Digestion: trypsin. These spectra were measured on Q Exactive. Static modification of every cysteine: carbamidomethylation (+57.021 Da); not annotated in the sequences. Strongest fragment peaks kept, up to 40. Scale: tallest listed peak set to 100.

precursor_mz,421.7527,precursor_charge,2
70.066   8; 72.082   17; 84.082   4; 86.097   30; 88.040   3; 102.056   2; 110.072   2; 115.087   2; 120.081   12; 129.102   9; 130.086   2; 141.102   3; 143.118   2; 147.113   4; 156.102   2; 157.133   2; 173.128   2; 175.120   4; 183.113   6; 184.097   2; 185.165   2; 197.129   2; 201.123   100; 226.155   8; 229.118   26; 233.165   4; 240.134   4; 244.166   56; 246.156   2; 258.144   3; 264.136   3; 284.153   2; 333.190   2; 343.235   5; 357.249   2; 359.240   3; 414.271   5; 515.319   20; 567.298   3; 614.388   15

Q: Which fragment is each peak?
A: 147.11 = y(1), 244.17 = y(2), 357.25 = y(3), 414.27 = y(4), 515.32 = y(5), 614.39 = y(6), 229.12 = b(2), 129.10 = y(1)-H2O, 130.09 = y(1)-NH3, 226.16 = y(2)-H2O, 88.04 = a(1), 201.12 = a(2), 240.13 = internal VTG-H2O, 258.14 = internal VTG, 70.07 = immonium P, 72.08 = immonium V, 84.08 = immonium K-NH3, 86.10 = immonium L/I

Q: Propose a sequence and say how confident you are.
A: {"DLVTGLPK": "almost certain"}

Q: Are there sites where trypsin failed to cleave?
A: No site was missed.